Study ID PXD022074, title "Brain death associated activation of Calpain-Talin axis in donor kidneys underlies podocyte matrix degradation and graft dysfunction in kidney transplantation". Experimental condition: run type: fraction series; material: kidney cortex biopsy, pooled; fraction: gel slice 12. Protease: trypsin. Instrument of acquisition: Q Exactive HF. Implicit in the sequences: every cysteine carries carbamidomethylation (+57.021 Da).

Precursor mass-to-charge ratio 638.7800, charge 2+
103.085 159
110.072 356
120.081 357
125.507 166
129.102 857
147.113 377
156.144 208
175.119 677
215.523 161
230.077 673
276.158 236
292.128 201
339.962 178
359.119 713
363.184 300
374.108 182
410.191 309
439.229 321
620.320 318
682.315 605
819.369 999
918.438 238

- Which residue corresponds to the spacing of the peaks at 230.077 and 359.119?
  The peaks are 129.042 apart, matching glutamate (E) with residue mass 129.043.

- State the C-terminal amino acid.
  R, that is, arginine.

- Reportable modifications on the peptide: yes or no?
  No modification to report.

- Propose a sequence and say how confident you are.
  {"NDEVHQDTYR": "almost certain"}

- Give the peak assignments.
  175.119: y(1); 439.229: y(3); 682.315: y(5); 819.369: y(6); 410.191: y(6)^2; 918.438: y(7); 230.077: b(2); 359.119: b(3); 110.072: immonium H

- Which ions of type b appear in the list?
  b2 and b3.

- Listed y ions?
  y1, y3, y5, y6 and y7.

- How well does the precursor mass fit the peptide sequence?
  The expected m/z is 638.7813, making the error -2.0 ppm.